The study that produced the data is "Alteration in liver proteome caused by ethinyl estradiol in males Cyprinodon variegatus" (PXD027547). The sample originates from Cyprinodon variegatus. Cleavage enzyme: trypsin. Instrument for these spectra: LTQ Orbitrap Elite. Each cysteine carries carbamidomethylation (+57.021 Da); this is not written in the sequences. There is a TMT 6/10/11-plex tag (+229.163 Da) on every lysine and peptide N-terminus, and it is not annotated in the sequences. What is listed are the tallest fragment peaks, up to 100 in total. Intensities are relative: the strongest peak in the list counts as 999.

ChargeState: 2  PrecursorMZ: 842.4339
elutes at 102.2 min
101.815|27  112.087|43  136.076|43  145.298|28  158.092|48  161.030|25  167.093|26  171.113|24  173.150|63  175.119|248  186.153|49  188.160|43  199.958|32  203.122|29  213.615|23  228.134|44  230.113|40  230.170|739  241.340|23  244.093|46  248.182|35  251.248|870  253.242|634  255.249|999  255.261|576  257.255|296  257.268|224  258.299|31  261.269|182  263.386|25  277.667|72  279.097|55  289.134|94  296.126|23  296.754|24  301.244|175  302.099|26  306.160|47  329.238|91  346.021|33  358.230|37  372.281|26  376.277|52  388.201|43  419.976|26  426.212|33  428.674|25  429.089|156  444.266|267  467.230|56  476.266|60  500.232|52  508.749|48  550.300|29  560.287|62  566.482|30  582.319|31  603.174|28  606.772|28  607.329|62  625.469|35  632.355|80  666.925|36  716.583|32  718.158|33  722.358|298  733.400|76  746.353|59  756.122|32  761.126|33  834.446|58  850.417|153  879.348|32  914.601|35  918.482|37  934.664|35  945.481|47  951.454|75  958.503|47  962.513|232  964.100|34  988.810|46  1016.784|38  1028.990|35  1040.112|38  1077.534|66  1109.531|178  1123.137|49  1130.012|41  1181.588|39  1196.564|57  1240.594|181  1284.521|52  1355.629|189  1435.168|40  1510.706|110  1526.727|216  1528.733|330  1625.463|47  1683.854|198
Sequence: VDYDQTTGVAVMR - firm, 99%
Modified residues: only the fixed ones
Chemical formula: C69[13C]4H119N18[15N]O24S
Precursor error: +1.9 ppm
Intensity explained: 36%
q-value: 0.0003
Species: Cyprinodon variegatus
Neutral mass: 1682.853 Da
Order not fixed by the main ion series: A10-V11
Ions assigned: 175.119 y1 | 306.160 y2 | 476.266 y4 | 632.355 y6 | 733.400 y7 | 834.446 y8 | 962.513 y9 | 1077.534 y10 | 1240.594 y11 | 1355.629 y12 | 329.238 b1 | 444.266 b2 | 607.329 b3 | 722.358 b4 | 850.417 b5 | 951.454 b6 | 1109.531 b8 | 158.092 y1-NH3 | 289.134 y2-NH3 | 388.201 y3-NH3 | 945.481 y9-NH3 | 301.244 a1 | 1683.854 precursor | 228.134 int(GVA) | 112.087 imm. R-NH3 | 136.076 imm. Y | 230.170 intact tag